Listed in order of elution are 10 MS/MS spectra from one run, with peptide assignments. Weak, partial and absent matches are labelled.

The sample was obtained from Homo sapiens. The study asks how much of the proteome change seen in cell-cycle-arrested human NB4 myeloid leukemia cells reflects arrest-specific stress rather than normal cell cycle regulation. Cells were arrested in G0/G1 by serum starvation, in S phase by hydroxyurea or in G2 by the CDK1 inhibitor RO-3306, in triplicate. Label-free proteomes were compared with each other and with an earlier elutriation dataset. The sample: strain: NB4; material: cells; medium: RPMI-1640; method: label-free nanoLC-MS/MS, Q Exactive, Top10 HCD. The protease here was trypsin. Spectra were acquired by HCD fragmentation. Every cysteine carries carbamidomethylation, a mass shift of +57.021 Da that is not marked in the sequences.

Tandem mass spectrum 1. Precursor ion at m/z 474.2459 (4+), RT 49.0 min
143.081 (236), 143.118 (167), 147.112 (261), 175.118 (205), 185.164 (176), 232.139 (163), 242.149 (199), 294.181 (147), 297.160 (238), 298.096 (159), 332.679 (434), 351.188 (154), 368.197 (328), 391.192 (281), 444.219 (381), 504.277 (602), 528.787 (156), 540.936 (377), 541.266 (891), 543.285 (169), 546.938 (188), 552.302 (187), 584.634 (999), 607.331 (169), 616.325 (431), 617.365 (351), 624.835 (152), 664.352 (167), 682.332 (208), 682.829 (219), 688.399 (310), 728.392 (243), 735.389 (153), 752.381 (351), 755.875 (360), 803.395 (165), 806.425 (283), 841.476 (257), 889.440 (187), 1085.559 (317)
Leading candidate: [Carbamyl]-VLQCHKPVHAEYLEK
Est. probability: 99%
Lower-ranked matches: none
Interpreted peaks: b1 at 143.081 | y1 at 147.112 | y9 2+ at 543.285 | y13 3+ at 546.938 | y4 at 552.302 | y14 3+ at 584.634 | y10 2+ at 607.331 | y6 at 752.381 | y12 2+ at 755.875 | y7 at 889.440 | y9 at 1085.559

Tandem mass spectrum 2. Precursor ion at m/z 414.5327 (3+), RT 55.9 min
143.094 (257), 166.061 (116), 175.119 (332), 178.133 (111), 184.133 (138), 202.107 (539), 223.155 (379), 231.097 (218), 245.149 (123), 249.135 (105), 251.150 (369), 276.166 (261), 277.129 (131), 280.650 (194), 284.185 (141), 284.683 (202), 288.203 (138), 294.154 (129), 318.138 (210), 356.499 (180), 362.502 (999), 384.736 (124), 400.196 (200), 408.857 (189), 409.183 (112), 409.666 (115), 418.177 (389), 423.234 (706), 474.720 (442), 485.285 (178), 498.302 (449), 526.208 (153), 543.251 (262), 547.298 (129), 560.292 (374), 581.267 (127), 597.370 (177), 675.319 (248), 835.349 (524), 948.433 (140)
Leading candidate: [Carbamyl]-LHICDHFTR
Est. probability: 99%
Lower-ranked matches: none
Interpreted peaks: y1 at 175.119 | internal HI-CO at 223.155 | internal HI at 251.150 | y2 at 276.166 | y4 2+ at 280.650 | b2 at 294.154 | y8 3+ at 362.502 | prec-NH3 3+ at 408.857 | y6-NH3 2+ at 409.666 | y6 2+ at 418.177 | y3 at 423.234 | y7 2+ at 474.720 | internal HICD at 526.208 | y8 2+ at 543.251 | y4 at 560.292 | y5 at 675.319 | y6 at 835.349 | y7 at 948.433

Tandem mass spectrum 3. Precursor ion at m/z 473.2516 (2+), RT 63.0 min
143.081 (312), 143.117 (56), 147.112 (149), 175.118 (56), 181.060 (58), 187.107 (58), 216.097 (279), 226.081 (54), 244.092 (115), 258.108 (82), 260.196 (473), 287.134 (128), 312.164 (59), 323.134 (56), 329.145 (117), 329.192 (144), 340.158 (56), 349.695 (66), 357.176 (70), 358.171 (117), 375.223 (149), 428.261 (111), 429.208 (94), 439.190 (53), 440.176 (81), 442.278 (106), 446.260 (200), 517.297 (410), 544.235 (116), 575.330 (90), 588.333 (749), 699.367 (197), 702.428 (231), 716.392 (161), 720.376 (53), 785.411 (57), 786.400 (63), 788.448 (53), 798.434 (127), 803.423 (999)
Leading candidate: [Carbamyl]-VSQAAADLK
Est. probability: 99%
Lower-ranked matches: none
Interpreted peaks: b1 at 143.081 | y1 at 147.112 | internal SQ at 216.097 | internal AAD at 258.108 | y2 at 260.196 | internal SQA at 287.134 | internal AAAD at 329.145 | b3-H2O at 340.158 | y7-H2O 2+ at 349.695 | b3 at 358.171 | y3 at 375.223 | b4 at 429.208 | y4 at 446.260 | y5 at 517.297 | y6 at 588.333 | y7-NH3 at 699.367 | y7 at 716.392 | y8-H2O at 785.411 | y8-NH3 at 786.400 | y8 at 803.423

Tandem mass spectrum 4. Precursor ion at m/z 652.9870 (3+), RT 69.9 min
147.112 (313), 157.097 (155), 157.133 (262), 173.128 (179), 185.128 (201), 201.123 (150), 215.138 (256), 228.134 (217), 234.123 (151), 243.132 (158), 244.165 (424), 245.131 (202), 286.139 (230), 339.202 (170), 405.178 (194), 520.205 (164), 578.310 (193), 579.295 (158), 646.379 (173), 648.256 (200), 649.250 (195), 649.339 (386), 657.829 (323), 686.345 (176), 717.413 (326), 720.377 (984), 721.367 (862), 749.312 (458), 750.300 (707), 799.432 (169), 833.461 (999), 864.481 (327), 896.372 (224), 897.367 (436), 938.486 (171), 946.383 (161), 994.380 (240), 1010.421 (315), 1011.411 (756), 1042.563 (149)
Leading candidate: VQAHAAAALIN[Deamidated]FTEDCPK
Est. probability: 99%
Lower-ranked matches: none
Interpreted peaks: y1 at 147.112 | internal AL-CO at 157.133 | internal AL at 185.128 | b2 at 228.134 | y2 at 244.165 | b5-H2O 2+ at 245.131 | b6 at 578.310 | b7 at 649.339 | b8 at 720.377 | y6 at 749.312 | b9 at 833.461 | y7 at 896.372 | y8-NH3 at 994.380 | y8 at 1011.411

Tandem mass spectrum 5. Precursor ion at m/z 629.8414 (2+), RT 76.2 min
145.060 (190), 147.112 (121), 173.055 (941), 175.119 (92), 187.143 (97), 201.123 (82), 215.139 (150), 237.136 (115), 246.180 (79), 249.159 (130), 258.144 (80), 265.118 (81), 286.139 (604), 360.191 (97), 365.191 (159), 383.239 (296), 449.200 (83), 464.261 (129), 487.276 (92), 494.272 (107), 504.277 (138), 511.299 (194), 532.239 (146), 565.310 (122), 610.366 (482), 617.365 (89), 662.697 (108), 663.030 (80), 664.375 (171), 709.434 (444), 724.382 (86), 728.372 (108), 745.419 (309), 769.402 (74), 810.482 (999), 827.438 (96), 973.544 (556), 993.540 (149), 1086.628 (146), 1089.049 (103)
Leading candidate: [Carbamyl]-ELYTVVQHVK
Est. probability: 99%
Lower-ranked matches: none
Interpreted peaks: a1 at 145.060 | y1 at 147.112 | b1 at 173.055 | internal TV at 201.123 | internal HV at 237.136 | y2 at 246.180 | a2 at 258.144 | internal YT at 265.118 | b2 at 286.139 | internal VQH at 365.191 | y3 at 383.239 | b3 at 449.200 | internal VVQH at 464.261 | y8 2+ at 487.276 | y4-NH3 at 494.272 | y4 at 511.299 | b4-H2O at 532.239 | y5 at 610.366 | y6 at 709.434 | y7 at 810.482 | y8 at 973.544 | y9 at 1086.628

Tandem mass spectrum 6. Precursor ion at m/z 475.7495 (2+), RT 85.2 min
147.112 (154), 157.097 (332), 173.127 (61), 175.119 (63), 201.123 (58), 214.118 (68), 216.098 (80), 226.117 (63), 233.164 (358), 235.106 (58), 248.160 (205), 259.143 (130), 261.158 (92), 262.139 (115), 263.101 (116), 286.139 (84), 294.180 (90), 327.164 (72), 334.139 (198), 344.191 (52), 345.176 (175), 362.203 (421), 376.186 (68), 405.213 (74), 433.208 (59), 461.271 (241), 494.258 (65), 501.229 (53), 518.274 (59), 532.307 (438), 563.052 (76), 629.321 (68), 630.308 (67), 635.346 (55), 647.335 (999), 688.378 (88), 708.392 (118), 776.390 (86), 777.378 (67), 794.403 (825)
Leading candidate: [Carbamyl]-LFDAVNTK
Est. probability: 99%
Lower-ranked matches: none
Interpreted peaks: y1 at 147.112 | b1 at 157.097 | internal VN at 214.118 | internal NT at 216.098 | internal FD-CO at 235.106 | y2 at 248.160 | internal FD at 263.101 | internal DAV at 286.139 | internal FDA at 334.139 | y3-H2O at 344.191 | y3-NH3 at 345.176 | y3 at 362.203 | internal FDAV at 433.208 | y4 at 461.271 | y5 at 532.307 | y6-H2O at 629.321 | y6-NH3 at 630.308 | y6 at 647.335 | y7-H2O at 776.390 | y7-NH3 at 777.378 | y7 at 794.403

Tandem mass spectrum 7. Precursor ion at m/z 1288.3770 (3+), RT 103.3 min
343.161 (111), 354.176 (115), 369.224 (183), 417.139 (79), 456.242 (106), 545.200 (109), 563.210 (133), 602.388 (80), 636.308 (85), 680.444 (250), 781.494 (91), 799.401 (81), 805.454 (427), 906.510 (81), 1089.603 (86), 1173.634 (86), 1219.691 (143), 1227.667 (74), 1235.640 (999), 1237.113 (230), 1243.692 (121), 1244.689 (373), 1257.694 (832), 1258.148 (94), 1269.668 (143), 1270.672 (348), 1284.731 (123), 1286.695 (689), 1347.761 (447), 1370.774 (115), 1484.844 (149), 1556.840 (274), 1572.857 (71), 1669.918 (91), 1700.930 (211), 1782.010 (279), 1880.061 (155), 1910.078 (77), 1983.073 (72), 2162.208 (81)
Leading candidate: KPGILGDSPLGALQPGAQPANPLLGELPAGGGLPPELPPR via the M+1 peak
Est. probability: 90%
Lower-ranked matches: none
Interpreted peaks: internal QPGA at 354.176 | y3 at 369.224 | y7 at 805.454 | y11 at 1089.603 | b25-NH3 2+ at 1173.634 | b13 at 1219.691 | y13 at 1257.694 | b14 at 1347.761 | y14 at 1370.774 | y16 at 1556.840 | y17 at 1669.918 | b18 at 1700.930 | y19 at 1880.061 | b21 at 1983.073 | y22 at 2162.208

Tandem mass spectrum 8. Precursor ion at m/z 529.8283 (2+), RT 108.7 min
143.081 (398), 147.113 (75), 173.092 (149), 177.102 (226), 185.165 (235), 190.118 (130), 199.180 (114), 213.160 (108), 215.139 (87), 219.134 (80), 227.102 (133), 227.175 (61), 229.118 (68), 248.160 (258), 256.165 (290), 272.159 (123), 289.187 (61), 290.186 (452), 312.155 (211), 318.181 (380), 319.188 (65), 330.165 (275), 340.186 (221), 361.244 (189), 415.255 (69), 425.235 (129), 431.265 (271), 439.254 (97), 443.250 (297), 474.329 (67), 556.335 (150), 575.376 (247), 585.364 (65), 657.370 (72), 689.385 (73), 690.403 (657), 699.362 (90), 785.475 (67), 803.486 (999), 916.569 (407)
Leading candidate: [Carbamyl]-VIIDTLITK
Est. probability: 99%
Lower-ranked matches: none
Interpreted peaks: b1 at 143.081 | y1 at 147.113 | internal II-CO at 199.180 | internal TL at 215.139 | internal II at 227.175 | internal ID at 229.118 | y2 at 248.160 | b2 at 256.165 | internal IDT-H2O at 312.155 | internal IDT at 330.165 | y3 at 361.244 | internal IIDT at 443.250 | y4 at 474.329 | y5 at 575.376 | y6 at 690.403 | y7-H2O at 785.475 | y7 at 803.486 | y8 at 916.569

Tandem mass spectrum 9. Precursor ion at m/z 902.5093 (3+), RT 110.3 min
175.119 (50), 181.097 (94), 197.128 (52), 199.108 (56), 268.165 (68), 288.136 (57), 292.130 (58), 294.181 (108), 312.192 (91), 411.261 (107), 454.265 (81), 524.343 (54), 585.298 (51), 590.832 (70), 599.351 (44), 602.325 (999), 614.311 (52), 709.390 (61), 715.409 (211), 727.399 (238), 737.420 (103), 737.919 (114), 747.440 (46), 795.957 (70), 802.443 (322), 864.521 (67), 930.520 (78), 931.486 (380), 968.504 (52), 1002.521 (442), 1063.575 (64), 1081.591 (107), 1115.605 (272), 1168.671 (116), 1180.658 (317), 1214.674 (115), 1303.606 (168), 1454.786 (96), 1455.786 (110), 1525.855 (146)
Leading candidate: LTALQ[Deamidated]AQPGSIVPTLVLAESLPGATTR
Est. probability: 75%
Lower-ranked matches: LTALQAQ[Deamidated]PGSIVPTLVLAESLPGATTR (25%)
Interpreted peaks for the first candidate: y1 at 175.119 | internal PT-H2O at 181.097 | b2-H2O at 197.128 | internal PT at 199.108 | b3-H2O at 268.165 | internal PTL-H2O at 294.181 | internal PTL at 312.192 | internal IVPT at 411.261 | internal PGSIV at 454.265 | internal PTLVL at 524.343 | y6-NH3 at 585.298 | y6 at 602.325 | b7-H2O at 709.390 | y7 at 715.409 | b7 at 727.399 | y8 at 802.443 | y9 at 931.486 | b10 at 968.504 | y10 at 1002.521 | b11-H2O at 1063.575 | b11 at 1081.591 | y11 at 1115.605 | b12 at 1180.658 | y12 at 1214.674 | y15 at 1525.855

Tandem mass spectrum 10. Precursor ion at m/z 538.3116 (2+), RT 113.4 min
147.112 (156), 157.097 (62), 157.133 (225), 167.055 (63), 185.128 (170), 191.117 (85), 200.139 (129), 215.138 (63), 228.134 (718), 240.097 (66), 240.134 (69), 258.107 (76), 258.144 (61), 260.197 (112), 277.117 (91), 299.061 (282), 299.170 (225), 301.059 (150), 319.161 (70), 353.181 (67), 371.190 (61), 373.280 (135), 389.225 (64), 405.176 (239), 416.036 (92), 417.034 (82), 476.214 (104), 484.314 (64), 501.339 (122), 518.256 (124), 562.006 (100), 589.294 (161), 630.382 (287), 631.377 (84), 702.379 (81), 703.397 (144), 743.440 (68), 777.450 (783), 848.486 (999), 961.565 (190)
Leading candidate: [Carbamyl]-ALAFEQLLK
Est. probability: 50%
Lower-ranked matches: [Carbamyl]-ALAFEQIIK (50%)
Interpreted peaks for the first candidate: y1 at 147.112 | internal LA-CO at 157.133 | internal LA at 185.128 | a2 at 200.139 | b2 at 228.134 | internal EQ-H2O at 240.097 | internal EQ at 258.107 | y2 at 260.197 | internal FE at 277.117 | b3 at 299.170 | internal EQL-H2O at 353.181 | internal EQL at 371.190 | y3 at 373.280 | y6 2+ at 389.225 | internal FEQ at 405.176 | internal AFEQ at 476.214 | y4-NH3 at 484.314 | y4 at 501.339 | y5 at 630.382 | y6 at 777.450 | y7 at 848.486 | y8 at 961.565